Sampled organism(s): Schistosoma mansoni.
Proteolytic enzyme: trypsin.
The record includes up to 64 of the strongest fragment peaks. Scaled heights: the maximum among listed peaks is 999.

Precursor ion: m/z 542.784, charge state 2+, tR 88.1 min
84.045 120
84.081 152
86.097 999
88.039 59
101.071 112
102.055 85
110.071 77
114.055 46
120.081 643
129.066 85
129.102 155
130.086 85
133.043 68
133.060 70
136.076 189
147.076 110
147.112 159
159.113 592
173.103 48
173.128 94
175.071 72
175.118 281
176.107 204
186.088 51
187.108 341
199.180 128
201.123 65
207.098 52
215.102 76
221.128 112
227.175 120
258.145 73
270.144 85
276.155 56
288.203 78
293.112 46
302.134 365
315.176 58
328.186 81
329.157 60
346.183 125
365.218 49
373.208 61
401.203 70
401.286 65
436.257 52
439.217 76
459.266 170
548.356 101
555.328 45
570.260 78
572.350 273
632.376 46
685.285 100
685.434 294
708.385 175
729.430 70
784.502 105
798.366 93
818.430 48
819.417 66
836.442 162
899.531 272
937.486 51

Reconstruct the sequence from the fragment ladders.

The precursor at m/z 542.784, charge 2+, has a neutral mass of 1083.553 Da.

y series, C-terminal end first, starting from the mass of water plus a proton (19.018):
y1 175.118: +156.100 = R
y2 288.203: +113.085 = L/I
y3 401.286: +113.083 = L/I
y4 548.356: +147.070 = F
y5 708.385: +160.029 = C(+57.02)
y6 836.442: +128.057 = Q
y7 937.486: +101.044 = T
Last y ion to whole peptide (MH+): 147.07 = F

It matches FTQC(+57.02)FILR, which is 1083.554 Da by calculation. The ladders do not distinguish L from I.

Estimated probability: 0.99
Peak identities: immonium Q-17 84.05; immonium L/I 86.10; immonium Q 101.07; immonium F 120.08; immonium C(cam) 133.04; y1 175.12; a2 221.13; y2 288.20; y5-17^2 346.18; y3 401.29; y4 548.36; y5 708.39; y6-17 819.42; y6 836.44; y7 937.49
Looks chimeric with: SVDVILIGNR, charge 2, m/z 543.32; its peaks: b2 187.11; b3 302.13; b4 401.20; y4 459.27; y5 572.35; y6 685.43; y7 784.50; y8 899.53